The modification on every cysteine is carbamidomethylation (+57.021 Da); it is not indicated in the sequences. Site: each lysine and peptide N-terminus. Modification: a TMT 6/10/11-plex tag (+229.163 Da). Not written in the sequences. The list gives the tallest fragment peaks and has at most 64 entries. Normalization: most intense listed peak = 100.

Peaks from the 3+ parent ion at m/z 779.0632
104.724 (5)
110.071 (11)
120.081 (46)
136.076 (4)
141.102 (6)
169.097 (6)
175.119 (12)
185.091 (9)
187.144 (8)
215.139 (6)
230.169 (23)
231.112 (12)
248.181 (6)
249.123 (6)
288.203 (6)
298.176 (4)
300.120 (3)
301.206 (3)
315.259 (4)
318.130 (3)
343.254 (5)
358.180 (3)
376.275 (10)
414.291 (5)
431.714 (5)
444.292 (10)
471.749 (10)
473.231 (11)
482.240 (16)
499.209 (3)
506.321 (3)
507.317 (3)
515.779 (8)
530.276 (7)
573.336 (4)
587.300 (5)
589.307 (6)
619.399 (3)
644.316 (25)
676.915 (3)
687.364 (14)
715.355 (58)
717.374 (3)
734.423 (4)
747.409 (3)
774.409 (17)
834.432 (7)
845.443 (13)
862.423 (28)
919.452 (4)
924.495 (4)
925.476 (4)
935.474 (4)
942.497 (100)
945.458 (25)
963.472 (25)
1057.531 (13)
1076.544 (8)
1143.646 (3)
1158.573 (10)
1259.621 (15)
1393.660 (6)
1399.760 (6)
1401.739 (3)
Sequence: GNEGGAFTITTDPASNEGVLR
Probability: 99%
Modifications: only the fixed ones | Elemental formula: C96[13C]4H160N27[15N]O36 | Calculated monoisotopic mass: 2334.1655 Da | Share of listed intensity explained: 77% | Precursor neutral mass: 2334.168 Da | Order not shown by the fragments: G1-E3, S15-N16, G18-V19
Fragment ions: [(120.081, "Imm-F"), (141.102, "internal-PA-CO"), (169.097, "internal-PA"), (175.119, "y1+"), (187.144, "internal-TI-CO"), (215.139, "internal-TI"), (230.169, "intact tag"), (231.112, "internal-FT-H2O"), (249.123, "internal-FT"), (288.203, "y2+"), (300.120, "internal-TTD-H2O"), (318.130, "internal-TTD"), (444.292, "y4+"), (471.749, "y9++"), (530.276, "b3+"), (573.336, "y5+"), (587.300, "b4+"), (644.316, "b5+"), (687.364, "a6+"), (715.355, "b6+"), (774.409, "y7+"), (834.432, "a7+"), (845.443, "y8+"), (862.423, "b7+"), (924.495, "y9-H2O+"), (925.476, "y9-NH3+"), (935.474, "a8+"), (942.497, "y9+"), (945.458, "b8-H2O+"), (963.472, "b8+"), (1057.531, "y10+"), (1076.544, "b9+"), (1158.573, "y11+"), (1259.621, "y12+")]

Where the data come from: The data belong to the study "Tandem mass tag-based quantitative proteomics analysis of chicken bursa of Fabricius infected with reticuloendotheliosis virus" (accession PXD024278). Taxonomy: Gallus gallus. Sample details: strain: specific-pathogen-free chicken; material: bursa of Fabricius; fraction: 5. Enzymatic digestion was performed using trypsin. Instrument: Q Exactive Plus (fragmentation by HCD).